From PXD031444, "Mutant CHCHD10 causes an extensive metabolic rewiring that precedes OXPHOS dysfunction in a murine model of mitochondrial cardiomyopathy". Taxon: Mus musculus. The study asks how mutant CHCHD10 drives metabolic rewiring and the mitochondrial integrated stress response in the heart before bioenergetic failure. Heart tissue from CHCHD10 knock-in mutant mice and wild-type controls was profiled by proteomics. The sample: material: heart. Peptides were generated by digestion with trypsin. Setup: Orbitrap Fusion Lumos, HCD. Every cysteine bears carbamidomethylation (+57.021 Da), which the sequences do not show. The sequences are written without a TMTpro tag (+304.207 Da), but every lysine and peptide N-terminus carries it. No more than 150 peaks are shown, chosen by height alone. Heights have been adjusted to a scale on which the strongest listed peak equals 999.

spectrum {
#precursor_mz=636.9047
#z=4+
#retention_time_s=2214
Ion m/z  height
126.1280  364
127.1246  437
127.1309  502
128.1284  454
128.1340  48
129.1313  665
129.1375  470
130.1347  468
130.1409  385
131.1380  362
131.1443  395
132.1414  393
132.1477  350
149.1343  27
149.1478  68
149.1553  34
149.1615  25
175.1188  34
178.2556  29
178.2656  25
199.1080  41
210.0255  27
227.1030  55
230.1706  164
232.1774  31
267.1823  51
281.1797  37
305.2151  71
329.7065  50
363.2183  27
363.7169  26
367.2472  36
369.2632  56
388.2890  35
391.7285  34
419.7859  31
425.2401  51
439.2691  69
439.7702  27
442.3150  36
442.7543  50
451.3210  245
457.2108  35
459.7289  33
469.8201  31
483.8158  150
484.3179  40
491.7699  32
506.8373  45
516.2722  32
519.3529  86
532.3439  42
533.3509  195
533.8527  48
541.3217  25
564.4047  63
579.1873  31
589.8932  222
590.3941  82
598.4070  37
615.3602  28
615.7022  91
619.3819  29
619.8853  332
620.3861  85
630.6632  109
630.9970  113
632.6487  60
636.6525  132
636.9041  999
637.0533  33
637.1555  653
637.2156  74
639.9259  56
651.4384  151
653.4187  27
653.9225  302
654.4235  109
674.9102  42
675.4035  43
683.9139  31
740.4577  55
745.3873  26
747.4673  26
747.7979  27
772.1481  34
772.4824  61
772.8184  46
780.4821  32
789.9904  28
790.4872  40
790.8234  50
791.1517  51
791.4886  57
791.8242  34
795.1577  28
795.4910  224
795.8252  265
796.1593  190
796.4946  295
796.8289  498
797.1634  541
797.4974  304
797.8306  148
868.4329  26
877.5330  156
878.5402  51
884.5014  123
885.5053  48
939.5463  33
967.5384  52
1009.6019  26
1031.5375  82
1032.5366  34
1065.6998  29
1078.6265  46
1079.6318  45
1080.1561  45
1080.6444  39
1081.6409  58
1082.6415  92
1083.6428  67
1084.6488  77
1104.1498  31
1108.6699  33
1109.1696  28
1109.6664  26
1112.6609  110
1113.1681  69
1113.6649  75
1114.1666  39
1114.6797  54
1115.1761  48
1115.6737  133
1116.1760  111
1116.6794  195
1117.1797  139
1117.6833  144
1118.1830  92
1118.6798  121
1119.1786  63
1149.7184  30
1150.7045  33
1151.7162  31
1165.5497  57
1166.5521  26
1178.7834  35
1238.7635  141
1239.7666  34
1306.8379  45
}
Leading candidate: KTQVLQPEEKK (high, 99%)
Precursor mass error: +4.1 ppm
Matched intensity: 54%
Bonds covered: 9 of 10
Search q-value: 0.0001
Species: Mus musculus
Observed mass: 2543.590 Da
Order not shown by the fragments: P7-E8
Fragment annotation: 636.90 prec(4+), 129.13 reporter ion, 637.16 prec(4+) 13C, 127.13 reporter ion, 129.14 reporter ion, 130.13 reporter ion, 128.13 reporter ion, 127.12 reporter ion, 131.14 reporter ion, 132.14 reporter ion, 130.14 reporter ion, 126.13 reporter ion, 131.14 reporter ion, 132.15 reporter ion, 619.89 y5(2+), 653.92 b6(2+), 451.32 y1, 589.89 b5(2+), 533.35 b4(2+), 483.82 b3(2+), 1238.76 y5, 654.42 b6(2+) 13C, 620.39 y5(2+) 13C, 590.39 b5(2+) 13C, 305.22 intact tag, 632.65 prec-NH3(4+), 369.26 b1(2+), 740.46 y7(2+), 533.85 b4(2+) 13C, 128.13 reporter ion, 506.84 y3(2+), 1306.84 b6, 675.40 y6-NH3(2+), 674.91 y6-H2O(2+), 790.49 y8(2+) 13C, 484.32 b3(2+) 13C, 442.32 y2(2+), 1178.78 b5, 1239.77 y5 13C, 419.79 b2(2+), 683.91 y6(2+), 1065.70 b4, 789.99 y8(2+)